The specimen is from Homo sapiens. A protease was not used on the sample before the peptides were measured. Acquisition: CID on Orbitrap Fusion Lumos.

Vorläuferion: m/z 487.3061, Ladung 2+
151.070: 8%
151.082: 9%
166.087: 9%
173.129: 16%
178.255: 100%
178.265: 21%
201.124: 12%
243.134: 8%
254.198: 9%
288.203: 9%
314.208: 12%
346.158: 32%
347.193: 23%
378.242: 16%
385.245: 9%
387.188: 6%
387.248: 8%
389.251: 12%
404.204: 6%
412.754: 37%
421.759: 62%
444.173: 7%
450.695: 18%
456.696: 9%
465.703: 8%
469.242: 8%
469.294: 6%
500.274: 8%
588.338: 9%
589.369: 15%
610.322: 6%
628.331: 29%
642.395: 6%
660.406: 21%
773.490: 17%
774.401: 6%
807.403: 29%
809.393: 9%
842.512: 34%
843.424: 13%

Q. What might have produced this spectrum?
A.
- SLIATVTRL, 0.99

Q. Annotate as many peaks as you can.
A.
- a(2), 173.129
- b(2), 201.124
- y(2), 288.203
- b(3), 314.208
- y(7)-H2O++, 378.242
- b(4), 385.245
- y(7)++, 387.248
- y(3), 389.251
- b(8)-H2O++, 412.754
- b(8)++, 421.759
- y(5), 589.369
- y(6)-H2O, 642.395
- y(6), 660.406
- y(7), 773.490
- b(8), 842.512

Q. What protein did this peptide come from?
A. Dedicator of cytokinesis protein 4 (DOCK4, Q8N1I0), residues 1150 to 1158.

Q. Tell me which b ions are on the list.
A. b2, b3, b4 and b8.

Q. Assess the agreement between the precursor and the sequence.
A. Theoretical m/z 487.3057; mass error +0.9 ppm.